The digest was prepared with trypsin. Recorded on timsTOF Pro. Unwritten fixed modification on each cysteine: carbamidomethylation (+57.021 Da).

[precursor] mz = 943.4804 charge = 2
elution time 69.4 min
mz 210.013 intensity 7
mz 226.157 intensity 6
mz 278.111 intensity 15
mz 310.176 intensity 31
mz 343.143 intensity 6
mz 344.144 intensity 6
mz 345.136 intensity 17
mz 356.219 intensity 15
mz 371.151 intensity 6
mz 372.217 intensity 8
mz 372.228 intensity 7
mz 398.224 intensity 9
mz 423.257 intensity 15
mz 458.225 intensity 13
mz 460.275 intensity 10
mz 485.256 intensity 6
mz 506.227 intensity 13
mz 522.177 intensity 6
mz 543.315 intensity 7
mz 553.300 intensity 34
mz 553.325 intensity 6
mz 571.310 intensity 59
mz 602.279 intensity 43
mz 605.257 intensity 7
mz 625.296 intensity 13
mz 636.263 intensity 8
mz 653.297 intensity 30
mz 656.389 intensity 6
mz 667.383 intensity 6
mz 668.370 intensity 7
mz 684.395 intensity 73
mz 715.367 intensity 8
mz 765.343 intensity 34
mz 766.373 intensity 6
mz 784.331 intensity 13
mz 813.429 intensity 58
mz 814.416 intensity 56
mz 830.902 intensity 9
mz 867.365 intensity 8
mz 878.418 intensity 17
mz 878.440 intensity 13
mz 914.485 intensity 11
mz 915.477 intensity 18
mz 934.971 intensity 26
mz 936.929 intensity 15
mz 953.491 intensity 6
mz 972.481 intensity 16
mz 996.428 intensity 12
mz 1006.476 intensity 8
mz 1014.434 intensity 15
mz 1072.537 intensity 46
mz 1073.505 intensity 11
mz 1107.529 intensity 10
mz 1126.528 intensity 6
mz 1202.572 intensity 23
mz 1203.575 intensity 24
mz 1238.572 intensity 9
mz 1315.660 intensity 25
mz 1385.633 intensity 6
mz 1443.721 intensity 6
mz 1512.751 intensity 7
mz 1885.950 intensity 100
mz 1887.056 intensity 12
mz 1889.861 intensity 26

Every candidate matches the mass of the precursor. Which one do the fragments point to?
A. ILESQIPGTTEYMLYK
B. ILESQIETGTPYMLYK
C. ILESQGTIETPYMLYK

B: ILESQIETGTPYMLYK.

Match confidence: 99%
Fragment ions: y2 (310.176), b3 (356.219), y3 (423.257), int(LESQ) (458.225), a5 (543.315), b5-H2O (553.300), b5 (571.310), b6 (684.395), b7 (813.429), y6 (814.416), y15-NH3++ (878.418), b8 (914.485), y7 (915.477), p-NH3++ (934.971), b9-H2O (953.491), y8 (972.481), b10 (1072.537), y10 (1202.572), y10 isotope (1203.575), y11 (1315.660), y12 (1443.721), y13-H2O (1512.751), p (1885.950)